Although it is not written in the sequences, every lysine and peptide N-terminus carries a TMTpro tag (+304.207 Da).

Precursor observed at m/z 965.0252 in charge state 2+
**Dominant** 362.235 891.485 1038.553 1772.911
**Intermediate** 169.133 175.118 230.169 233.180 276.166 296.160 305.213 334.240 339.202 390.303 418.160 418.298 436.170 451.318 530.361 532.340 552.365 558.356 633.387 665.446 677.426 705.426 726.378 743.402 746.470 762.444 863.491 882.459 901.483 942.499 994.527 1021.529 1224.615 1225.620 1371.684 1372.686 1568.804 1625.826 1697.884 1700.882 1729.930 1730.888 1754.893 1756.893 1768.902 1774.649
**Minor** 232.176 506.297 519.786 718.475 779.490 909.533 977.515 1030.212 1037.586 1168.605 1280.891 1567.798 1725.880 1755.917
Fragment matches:
  1038.553 y9
  362.235 b1
  891.485 b6
  305.213 intact tag
  530.361 a3
  558.356 b3
  175.118 y1
  276.166 y2
  743.402 y6
  1021.529 y9-NH3
  1224.615 y11
  1371.684 y12
  705.426 b4
  863.491 a6
  762.444 b5
  677.426 a4
  296.160 int PPT
  726.378 y6-NH3
  339.202 int PLQ
  334.240 a1
  1567.798 y14
  506.297 int PPTPL
Match: GPVFGEPPTPLQETR (almost certain)
Formula: C81[13C]7H138N20[15N]2O26 | Monoisotopic mass: 1928.0328 Da | Mass error: +1.6 ppm | Bond coverage: 8 of 14 | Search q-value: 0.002 | Protein match: Single Ig IL-1-related receptor (Sigirr, Q9JLZ8) | Protein positions: 359-373 | Taxon: Mus musculus | Neutral mass: 1928.036 Da

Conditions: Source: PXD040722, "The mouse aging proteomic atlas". The biological source of the sample is Mus musculus. Sample conditions: strain: C57BL/6J; genotype: wild type; mixed in run: ages 6, 15, 24 and 30 months. The enzyme used for digestion was trypsin. The mass spectrometer used for acquisition was Orbitrap Fusion Lumos.